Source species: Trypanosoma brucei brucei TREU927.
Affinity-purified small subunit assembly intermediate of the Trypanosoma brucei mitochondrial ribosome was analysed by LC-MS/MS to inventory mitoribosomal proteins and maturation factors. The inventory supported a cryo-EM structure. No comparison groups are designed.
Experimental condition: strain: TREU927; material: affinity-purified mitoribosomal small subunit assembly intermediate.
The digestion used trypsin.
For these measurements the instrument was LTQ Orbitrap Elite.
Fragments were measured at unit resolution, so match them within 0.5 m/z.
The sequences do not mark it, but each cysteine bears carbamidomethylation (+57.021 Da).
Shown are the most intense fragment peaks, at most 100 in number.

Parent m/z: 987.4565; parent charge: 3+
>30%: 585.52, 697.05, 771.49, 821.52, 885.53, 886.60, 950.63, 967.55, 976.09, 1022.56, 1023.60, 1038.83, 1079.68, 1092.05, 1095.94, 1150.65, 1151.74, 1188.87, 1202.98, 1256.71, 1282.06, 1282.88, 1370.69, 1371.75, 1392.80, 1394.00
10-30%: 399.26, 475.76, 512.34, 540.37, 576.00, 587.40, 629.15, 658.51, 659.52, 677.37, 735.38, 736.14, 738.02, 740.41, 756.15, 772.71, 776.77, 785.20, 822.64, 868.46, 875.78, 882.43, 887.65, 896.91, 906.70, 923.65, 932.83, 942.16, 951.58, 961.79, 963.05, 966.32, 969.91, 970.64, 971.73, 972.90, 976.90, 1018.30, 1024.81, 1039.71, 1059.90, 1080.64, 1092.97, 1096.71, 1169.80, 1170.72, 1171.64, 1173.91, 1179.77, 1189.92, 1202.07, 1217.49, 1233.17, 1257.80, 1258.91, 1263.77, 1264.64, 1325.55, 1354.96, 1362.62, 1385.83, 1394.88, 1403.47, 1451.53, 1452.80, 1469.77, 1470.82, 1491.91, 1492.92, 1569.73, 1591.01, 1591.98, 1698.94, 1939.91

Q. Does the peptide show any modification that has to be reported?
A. No, there is none to report.

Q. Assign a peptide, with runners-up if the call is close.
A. REATEAYEEALEVVNSFHNWGESHR, probability 99%

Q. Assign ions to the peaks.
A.
399.26,y3+ +SHR
771.49,y6+ +WGE
885.53,y7+ +N
1022.56,y8+ +H
1169.80,y9+ +F
1256.71,y10+ +S
629.15,y10++
1370.69,y11+ +N
1469.77,y12+ +V
735.38,y12++
785.20,y13++ +V
587.40,b5+
658.51,b6+ +A
821.52,b7+ +Y
950.63,b8+ +E
475.76,b8++
1079.68,b9+ +E
540.37,b9++
1150.65,b10+ +A
576.00,b10++
1263.77,b11+ +L
1392.80,b12+ +E
697.05,b12++
1491.91,b13+ +V
1591.01,b14+ +V
1038.83,b18++
1095.94,b19++ +N
1188.87,b20++ +W
1217.49,b21++ +G
1282.06,b22++ +E
1325.55,b23++ +S
1394.00,b24++ +H
868.46,y7-NH3+
1452.80,y12-NH3+
585.52,y5+ or y9++
659.52,b6+ iso1
822.64,b7+ iso1
886.60,y7+ iso1
951.58,b8+ iso1
1080.64,b9+ iso1
1151.74,b10+ iso1
1170.72,y9+ iso1
1257.80,y10+ iso1
1264.64,b11+ iso1
1371.75,y11+ iso1
1470.82,y12+ iso1
1492.92,b13+ iso1
1591.98,b14+ iso1

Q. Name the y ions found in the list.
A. y3, y6, y7, y8, y9, y10, y11, y12 and y13.

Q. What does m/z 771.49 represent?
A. That's y6+ at m/z 771.49, in other words the last 6 residues (WGESHR), charge 1+.

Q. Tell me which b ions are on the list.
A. b5, b6, b7, b8, b9, b10, b11, b12, b13, b14, b18, b19, b20, b21, b22, b23 and b24.